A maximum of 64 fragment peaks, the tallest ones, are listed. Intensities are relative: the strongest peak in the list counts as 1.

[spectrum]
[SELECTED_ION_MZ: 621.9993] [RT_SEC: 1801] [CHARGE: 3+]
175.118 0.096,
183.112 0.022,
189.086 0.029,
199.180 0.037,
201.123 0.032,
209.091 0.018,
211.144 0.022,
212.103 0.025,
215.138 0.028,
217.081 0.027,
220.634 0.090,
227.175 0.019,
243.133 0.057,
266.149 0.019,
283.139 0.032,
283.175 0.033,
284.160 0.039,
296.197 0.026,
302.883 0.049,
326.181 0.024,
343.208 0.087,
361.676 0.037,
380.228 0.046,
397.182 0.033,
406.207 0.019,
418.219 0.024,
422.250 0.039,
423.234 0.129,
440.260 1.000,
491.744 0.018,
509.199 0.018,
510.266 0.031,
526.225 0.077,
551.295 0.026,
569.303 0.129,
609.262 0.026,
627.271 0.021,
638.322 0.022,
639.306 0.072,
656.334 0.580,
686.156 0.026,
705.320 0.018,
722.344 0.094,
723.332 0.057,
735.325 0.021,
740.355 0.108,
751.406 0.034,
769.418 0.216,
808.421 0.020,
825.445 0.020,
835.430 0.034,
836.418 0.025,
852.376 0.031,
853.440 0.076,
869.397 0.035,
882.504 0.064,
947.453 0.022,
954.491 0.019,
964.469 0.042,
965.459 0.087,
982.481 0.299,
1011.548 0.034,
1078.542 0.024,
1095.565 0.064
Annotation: 175.118 y1 +R; 343.208 y3 +PA; 440.260 y4 +P; 220.634 y4++; 569.303 y5 +E; 656.334 y6 +S; 769.418 y7 +L; 882.504 y8 +L; 1011.548 y9 +E; 211.144 b2 +LP; 510.266 b5 +NAN; 639.306 b6 +E; 740.355 b7 +T; 853.440 b8 +L; 982.481 b9 +E; 1095.565 b10 +L; 326.181 y3-NH3; 422.250 y4-H2O; 423.234 y4-NH3; 551.295 y5-H2O; 638.322 y6-H2O; 751.406 y7-H2O; 722.344 b7-H2O; 723.332 b7-NH3; 835.430 b8-H2O; 836.418 b8-NH3; 964.469 b9-H2O; 965.459 b9-NH3; 1078.542 b10-NH3; 825.445 a8; 954.491 a9; 183.112 int LS-H2O; 189.086 int SE-CO; 199.180 int LL-CO; 201.123 int LS; 212.103 int PN; 215.138 int TL; 217.081 int SE; 227.175 int LL; 243.133 int LE; 266.149 int PPA; 283.139 int PNA; 397.182 int PNAN; 526.225 int PNANE; 627.271 int PNANET
ID: LPNANETLELLSEPPAR, 0.99
Error: +1.2 ppm | Explained intensity: 89% | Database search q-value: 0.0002 | Protein: Titin (Ttn, A2ASS6) | Location: 3480-3496

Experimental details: The sample was obtained from Mus musculus. Sample conditions: genotype: wild type; treatment: anti-MCCA antibody pull-down. Digestion: trypsin. Fragment spectra were generated by HCD and measured on Q Exactive.